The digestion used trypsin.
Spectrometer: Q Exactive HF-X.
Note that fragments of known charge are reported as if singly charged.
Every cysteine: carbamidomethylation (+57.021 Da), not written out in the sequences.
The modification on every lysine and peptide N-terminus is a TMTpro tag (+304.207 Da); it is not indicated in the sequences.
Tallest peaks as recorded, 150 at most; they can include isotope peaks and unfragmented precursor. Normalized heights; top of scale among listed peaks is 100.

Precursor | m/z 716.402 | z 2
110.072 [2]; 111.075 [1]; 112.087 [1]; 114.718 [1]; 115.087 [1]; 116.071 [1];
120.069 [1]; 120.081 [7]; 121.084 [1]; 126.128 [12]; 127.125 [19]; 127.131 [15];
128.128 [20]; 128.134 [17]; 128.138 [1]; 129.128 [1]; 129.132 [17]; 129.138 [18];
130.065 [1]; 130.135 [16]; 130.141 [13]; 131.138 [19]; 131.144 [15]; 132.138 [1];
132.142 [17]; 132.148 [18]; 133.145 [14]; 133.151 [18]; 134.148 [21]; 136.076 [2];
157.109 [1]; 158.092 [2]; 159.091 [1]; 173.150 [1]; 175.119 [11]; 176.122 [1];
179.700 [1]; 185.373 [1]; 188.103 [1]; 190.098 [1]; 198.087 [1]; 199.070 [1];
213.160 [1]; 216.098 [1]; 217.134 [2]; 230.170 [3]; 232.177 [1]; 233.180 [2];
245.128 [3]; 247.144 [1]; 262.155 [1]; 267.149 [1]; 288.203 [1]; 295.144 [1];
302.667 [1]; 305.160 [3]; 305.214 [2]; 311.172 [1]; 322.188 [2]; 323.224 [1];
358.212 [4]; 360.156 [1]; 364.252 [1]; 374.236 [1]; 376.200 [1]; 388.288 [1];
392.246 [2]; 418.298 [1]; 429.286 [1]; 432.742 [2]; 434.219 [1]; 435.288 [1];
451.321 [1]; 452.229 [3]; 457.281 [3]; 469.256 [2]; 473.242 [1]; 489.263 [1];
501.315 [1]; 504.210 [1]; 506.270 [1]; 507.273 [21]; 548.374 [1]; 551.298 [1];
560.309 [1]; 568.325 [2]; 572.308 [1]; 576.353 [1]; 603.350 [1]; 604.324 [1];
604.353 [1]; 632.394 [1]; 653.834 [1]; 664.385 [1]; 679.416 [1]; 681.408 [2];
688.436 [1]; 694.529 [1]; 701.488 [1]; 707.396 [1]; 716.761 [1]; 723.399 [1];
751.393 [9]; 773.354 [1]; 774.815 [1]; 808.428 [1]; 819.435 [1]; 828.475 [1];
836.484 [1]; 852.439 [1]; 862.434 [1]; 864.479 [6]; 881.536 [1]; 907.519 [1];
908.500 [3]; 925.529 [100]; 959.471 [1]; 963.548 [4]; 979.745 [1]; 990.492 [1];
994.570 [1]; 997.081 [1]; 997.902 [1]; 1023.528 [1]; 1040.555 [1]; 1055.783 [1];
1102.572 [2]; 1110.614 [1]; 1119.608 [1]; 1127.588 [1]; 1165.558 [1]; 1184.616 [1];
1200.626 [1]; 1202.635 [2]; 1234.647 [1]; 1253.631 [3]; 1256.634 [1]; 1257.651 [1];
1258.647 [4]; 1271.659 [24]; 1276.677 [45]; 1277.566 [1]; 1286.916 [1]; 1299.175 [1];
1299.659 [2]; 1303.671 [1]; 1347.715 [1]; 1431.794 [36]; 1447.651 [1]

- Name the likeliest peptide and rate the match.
  1. SDPFLVFFR | confident, 99%

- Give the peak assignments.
  112.087 [immonium R-NH3] | 120.081 [immonium F] | 121.084 [immonium F isotope] | 126.128 [tag reporter] | 127.125 [tag reporter] | 127.131 [tag reporter] | 128.128 [tag reporter] | 128.134 [tag reporter] | 128.138 [tag reporter] | 129.128 [tag reporter] | 129.132 [tag reporter] | 129.138 [tag reporter] | 130.135 [tag reporter] | 130.141 [tag reporter] | 131.138 [tag reporter] | 131.144 [tag reporter] | 132.138 [tag reporter] | 132.142 [tag reporter] | 132.148 [tag reporter] | 133.145 [tag reporter] | 133.151 [tag reporter] | 134.148 [tag reporter] | 157.109 [y1-H2O] | 158.092 [y1-NH3] | 175.119 [y1] | 176.122 [y1 isotope] | 213.160 [internal LV] | 217.134 [internal PF-CO] | 245.128 [internal PF] | 247.144 [internal VF] | 267.149 [internal FF-CO] | 295.144 [internal FF] | 305.160 [y2-NH3] | 305.214 [tag ion] | 322.188 [y2] | 358.212 [internal PFL] | 360.156 [internal DPF] | 364.252 [a1] | 392.246 [b1] | 452.229 [y3-NH3] | 457.281 [internal PFLV] | 469.256 [y3] | 473.242 [internal DPFL] | 489.263 [b2-H2O] | 507.273 [b2] | 551.298 [y4-NH3] | 568.325 [y4] | 604.324 [b3] | 604.353 [internal PFLVF] | 664.385 [y5-NH3] | 681.408 [y5] | 707.396 [prec-H2O 2+] | 723.399 [a4] | 751.393 [b4] | 828.475 [y6] | 836.484 [a5] | 864.479 [b5] | 908.500 [y7-NH3] | 925.529 [y7] | 963.548 [b6] | 1023.528 [y8-NH3] | 1040.555 [y8] | 1110.614 [b7] | 1431.794 [prec]

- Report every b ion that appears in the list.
  b1, b2, b3, b4, b5, b6 and b7.